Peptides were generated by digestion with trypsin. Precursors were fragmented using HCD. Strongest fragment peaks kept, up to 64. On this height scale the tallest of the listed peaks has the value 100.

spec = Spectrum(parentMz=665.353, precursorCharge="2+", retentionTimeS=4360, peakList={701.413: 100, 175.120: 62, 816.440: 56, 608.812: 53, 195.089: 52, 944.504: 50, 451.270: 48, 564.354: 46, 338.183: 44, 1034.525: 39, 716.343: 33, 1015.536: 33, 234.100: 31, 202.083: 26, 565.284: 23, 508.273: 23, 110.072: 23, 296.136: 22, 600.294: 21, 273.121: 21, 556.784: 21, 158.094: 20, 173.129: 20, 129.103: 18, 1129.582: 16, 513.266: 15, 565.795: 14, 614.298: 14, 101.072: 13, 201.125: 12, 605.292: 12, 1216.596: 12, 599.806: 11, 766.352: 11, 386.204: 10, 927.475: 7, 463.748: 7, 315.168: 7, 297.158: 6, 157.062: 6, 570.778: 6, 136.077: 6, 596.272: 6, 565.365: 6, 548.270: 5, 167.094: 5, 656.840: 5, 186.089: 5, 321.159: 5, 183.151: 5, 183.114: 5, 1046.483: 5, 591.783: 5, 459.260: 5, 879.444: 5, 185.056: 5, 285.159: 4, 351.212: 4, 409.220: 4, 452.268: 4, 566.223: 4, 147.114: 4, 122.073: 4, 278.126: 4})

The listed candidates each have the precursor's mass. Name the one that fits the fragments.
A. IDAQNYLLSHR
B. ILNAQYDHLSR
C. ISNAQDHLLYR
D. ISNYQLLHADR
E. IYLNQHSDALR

ISNAQDHLLYR, labeled C. Matched b and y ion counts: 3 for A, 3 for B, 17 for C, 9 for D and 3 for E.

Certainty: 99%
Annotated peaks: y1+ = 175.120; y2+ = 338.183; y3+ = 451.270; y4+ = 564.354; y5+ = 701.413; y5++ = 351.212; y6+ = 816.440; y7+ = 944.504; y8+ = 1015.536; y8++ = 508.273; y9+ = 1129.582; y10++ = 608.812; b2+ = 201.125; b3+ = 315.168; b4+ = 386.204; b7+ = 766.352; b8+ = 879.444; y1-NH3+ = 158.094; y2-NH3+ = 321.159; y7-NH3+ = 927.475; y7-H2O++ = 463.748; y9-NH3++ = 556.784; y10-H2O++ = 599.806; y10-NH3++ = 600.294; b2-H2O+ = 183.114; b3-H2O+ = 297.158; a2+ = 173.129; prec-NH3++ = 656.840; NA internal = 186.089; SN internal = 202.083; SNA internal = 273.121; Imm-Q = 101.072; Imm-H = 110.072; Imm-Y = 136.077